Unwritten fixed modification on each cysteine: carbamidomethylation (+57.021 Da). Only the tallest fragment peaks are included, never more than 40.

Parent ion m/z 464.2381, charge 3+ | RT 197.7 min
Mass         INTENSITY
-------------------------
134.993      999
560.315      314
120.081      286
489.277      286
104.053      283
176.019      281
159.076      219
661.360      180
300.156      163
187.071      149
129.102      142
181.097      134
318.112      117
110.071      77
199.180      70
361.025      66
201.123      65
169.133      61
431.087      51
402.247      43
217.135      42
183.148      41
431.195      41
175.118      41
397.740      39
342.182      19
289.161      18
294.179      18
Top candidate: DALMADITASLNR (very strong)
Mods: none; Calculated mass: 1389.6922 Da; Share of listed intensity explained: 45%; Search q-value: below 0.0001; Source protein: Protein HflC (hflC, Q88DD6); Organism: Pseudomonas putida; Order not shown by the fragments: D1-A2, A5-I7
Identified fragments: immonium M = 104.053 | a2 = 159.076 | y1 = 175.118 | b2 = 187.071 | SL internal = 201.123 | y2 = 289.161 | b3 = 300.156 | MAD internal = 318.112 | y3 = 402.247 | b4 = 431.195 | y4 = 489.277 | y5 = 560.315 | y6 = 661.360

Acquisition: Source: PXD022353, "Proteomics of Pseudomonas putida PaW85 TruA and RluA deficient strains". Derived from Pseudomonas putida KT2440. The sample: strain: PaW85 (KT2440 isogenic); material: whole cells; genotype: wild type; medium: M9 glucose + casamino acids; time: mid-log phase. Digestion was done with trypsin. Mass spectrometer used: LTQ Orbitrap XL.